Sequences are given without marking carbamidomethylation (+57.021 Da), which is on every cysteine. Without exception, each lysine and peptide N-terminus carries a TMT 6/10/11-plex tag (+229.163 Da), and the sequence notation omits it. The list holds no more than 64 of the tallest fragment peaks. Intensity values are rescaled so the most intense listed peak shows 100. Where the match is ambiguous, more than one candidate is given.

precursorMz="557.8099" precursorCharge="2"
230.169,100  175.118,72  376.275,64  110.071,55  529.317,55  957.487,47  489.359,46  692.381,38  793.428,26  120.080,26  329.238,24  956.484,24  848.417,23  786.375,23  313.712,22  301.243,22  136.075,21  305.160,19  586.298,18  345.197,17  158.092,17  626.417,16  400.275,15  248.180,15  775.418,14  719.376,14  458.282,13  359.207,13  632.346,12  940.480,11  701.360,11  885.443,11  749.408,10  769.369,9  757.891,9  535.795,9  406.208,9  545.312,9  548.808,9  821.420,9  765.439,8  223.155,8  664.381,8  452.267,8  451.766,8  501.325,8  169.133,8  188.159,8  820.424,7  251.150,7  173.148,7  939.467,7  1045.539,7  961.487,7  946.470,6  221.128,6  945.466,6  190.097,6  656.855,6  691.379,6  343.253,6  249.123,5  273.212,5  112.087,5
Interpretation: VAEYTFR
P(correct): 99%
PTMs: only the fixed ones
Molecular formula: C49[13C]4H80N11[15N]O14
Calculated monoisotopic mass: 1113.6021 Da
Precursor mass error: +2.8 ppm
Bond coverage: 6 of 6
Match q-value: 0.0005
Stretches of unproven order: none
Marked peaks:
230.169,100(cleaved tag)  175.118,72(y1)  376.275,64(none)  110.071,55(none)  529.317,55(b3)  957.487,47(none)  489.359,46(none)  692.381,38(b4)  793.428,26(b5)  120.080,26(imm(F))  329.238,24(b1)  956.484,24(none)  848.417,23(none)  786.375,23(y6)  313.712,22(none)  301.243,22(a1)  136.075,21(imm(Y))  305.160,19(y2-NH3)  586.298,18(y4)  345.197,17(none)  158.092,17(y1-NH3)  626.417,16(none)  400.275,15(b2)  248.180,15(none)  775.418,14(b5-H2O)  719.376,14(none)  458.282,13(none)  359.207,13(none)  632.346,12(none)  940.480,11(none)  701.360,11(none)  885.443,11(none)  749.408,10(none)  769.369,9(none)  757.891,9(none)  535.795,9(none)  406.208,9(y3-NH3)  545.312,9(none)  548.808,9(none)  821.420,9(none)  765.439,8(none)  223.155,8(none)  664.381,8(a4)  452.267,8(none)  451.766,8(none)  501.325,8(a3)  169.133,8(none)  188.159,8(none)  820.424,7(none)  251.150,7(none)  173.148,7(none)  939.467,7(none)  1045.539,7(none)  961.487,7(none)  946.470,6(none)  221.128,6(none)  945.466,6(none)  190.097,6(none)  656.855,6(none)  691.379,6(none)  343.253,6(none)  249.123,5(none)  273.212,5(none)  112.087,5(imm(R-NH3))

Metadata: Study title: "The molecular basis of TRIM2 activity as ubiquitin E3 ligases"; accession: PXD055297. Species in the dataset: Homo sapiens and Mus musculus. Sample details: method: TMT isobaric labelling, high pH reversed-phase fractionation, nanoLC-MS/MS DDA; fraction: fraction 11. Digestion of the proteins employed trypsin. The peptide ions were fragmented by HCD.